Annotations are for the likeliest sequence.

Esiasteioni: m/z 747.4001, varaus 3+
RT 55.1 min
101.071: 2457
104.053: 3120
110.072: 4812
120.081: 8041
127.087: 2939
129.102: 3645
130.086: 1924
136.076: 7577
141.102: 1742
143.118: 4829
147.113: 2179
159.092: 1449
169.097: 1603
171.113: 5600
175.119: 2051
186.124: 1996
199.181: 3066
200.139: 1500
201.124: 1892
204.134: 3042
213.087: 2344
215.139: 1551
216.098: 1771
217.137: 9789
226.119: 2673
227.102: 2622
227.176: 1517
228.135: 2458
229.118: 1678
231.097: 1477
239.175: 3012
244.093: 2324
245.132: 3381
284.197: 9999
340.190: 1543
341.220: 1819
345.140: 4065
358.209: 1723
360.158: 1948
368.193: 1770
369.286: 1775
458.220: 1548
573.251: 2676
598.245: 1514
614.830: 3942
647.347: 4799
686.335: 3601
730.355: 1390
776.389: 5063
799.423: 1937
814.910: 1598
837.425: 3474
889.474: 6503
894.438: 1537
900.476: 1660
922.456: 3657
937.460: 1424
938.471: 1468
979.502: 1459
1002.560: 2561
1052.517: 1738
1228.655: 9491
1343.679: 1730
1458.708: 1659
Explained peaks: 147.11 y1 +K, 647.35 y5, 776.39 y6 +E, 889.47 y7 +L, 1002.56 y8 +I, 1228.66 y10 +PE, 614.83 y10++, 1343.68 y11 +D, 1458.71 y12 +D, 814.91 y14++ +GL, 922.46 y17++ +GGT, 171.11 b2 +IG, 284.20 b3 +I, 129.10 y1-H2O, 130.09 y1-NH3, 143.12 a2, 216.10 int. GGT, 228.14 int. IGG, 341.22 int. GIIG
Candidates: {"IGIIGGTGLDDPEILEGRTE(cam)K": 0.70}
Observed mass: 2239.178 Da

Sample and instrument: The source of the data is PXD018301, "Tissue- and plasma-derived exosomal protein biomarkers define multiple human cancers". The study's record names Homo sapiens and Mus musculus. The study profiles the proteome of exosomes and exomeres from cancer cell lines, tissue explants, plasma and other bodily fluids to find pan-exosome markers and cancer-specific exosomal protein biomarkers. Proteins were proteolysed with trypsin. Fragmentation used: HCD.